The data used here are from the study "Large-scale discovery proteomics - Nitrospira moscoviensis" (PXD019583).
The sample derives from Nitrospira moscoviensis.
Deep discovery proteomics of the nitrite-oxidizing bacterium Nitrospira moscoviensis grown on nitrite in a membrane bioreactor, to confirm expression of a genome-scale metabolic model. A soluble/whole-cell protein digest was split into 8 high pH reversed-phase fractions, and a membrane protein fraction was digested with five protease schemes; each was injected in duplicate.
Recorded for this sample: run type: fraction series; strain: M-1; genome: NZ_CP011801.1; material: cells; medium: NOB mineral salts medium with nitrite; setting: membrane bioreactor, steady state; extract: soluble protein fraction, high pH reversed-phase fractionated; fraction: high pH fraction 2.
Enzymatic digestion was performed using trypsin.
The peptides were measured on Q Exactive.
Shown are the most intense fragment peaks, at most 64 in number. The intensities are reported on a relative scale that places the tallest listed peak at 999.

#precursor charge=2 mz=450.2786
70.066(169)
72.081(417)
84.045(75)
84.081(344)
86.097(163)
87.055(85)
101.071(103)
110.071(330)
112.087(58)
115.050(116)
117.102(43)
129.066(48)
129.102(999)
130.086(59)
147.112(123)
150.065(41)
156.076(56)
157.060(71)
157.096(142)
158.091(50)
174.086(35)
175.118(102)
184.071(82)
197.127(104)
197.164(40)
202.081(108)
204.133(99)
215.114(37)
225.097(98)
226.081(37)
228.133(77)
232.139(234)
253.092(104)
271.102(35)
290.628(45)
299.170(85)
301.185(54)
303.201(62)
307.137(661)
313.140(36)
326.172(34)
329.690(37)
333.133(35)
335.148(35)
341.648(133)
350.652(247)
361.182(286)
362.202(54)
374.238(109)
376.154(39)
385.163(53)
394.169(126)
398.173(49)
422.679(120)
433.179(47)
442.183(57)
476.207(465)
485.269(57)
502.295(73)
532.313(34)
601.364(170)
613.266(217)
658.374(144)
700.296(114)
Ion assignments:
y1 +K: 147.112
y6: 658.374
y6++: 329.690
y1-H2O: 129.102
y1-NH3: 130.086
P immonium: 70.066
V immonium: 72.081
E-H2O immonium: 84.045
K-NH3 immonium: 84.081
L/I immonium: 86.097
Matches:
* KIPVESVK, probable, 85%
Modifications: none | Elemental formula: C41H74N10O12 | Calculated monoisotopic mass: 898.5488 Da | Mass error: -6.8 ppm | Backbone bonds with an ion: 2 of 7 | Organism: Nitrospira moscoviensis | Precursor neutral mass: 898.543 Da